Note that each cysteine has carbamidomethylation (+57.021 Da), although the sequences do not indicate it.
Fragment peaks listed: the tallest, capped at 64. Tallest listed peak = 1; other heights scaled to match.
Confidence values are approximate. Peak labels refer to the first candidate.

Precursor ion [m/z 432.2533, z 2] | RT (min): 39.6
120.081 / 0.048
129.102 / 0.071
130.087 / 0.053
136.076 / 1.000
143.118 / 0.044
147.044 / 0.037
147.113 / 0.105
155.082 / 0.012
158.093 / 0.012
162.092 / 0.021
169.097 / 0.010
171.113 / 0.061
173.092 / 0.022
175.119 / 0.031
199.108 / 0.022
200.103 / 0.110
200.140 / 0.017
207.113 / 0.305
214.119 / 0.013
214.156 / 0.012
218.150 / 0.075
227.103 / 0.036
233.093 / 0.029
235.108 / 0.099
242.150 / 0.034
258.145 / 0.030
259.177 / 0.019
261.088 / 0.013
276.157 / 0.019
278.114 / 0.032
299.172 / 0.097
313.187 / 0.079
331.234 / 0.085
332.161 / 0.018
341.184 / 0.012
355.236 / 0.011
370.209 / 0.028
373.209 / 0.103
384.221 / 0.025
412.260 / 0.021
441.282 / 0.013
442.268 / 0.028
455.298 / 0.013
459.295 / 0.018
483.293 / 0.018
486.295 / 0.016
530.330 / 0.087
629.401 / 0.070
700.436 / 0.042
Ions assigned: y1 +K at 147.113 | y2 +A at 218.150 | y3 +L at 331.234 | y4 +Q at 459.295 | y5 +A at 530.330 | y6 +V at 629.401 | y7 +A at 700.436 | b2 +YA at 235.108 | y1-H2O at 129.102 | y1-NH3 at 130.087 | y2-H2O at 200.140 | y4-H2O at 441.282 | y4-NH3 at 442.268 | a2 at 207.113 | internal AV-CO at 143.118 | internal AV at 171.113 | internal AQ at 200.103 | internal QL-CO at 214.156 | internal QL at 242.150 | internal VAQ at 299.172 | internal AQL at 313.187 | internal AVAQ at 370.209 | Imm-Y at 136.076
Likeliest peptide: YAVAQLAK, 0.99
Molecular formula: C40H66N10O11 | Theoretical neutral mass: 862.4913 Da | Mass error: +0.9 ppm | Matched intensity: 80% | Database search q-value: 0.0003 | Taxon: Treponema denticola | Precursor neutral mass: 862.492 Da | Order taken from the database: none

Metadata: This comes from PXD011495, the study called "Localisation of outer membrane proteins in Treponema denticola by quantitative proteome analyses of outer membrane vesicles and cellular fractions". Biological source: Treponema denticola ATCC 35405. Conditions of this sample: strain: ATCC 35405. Proteins were digested with trypsin. Acquisition details: instrument Q Exactive, fragmentation HCD.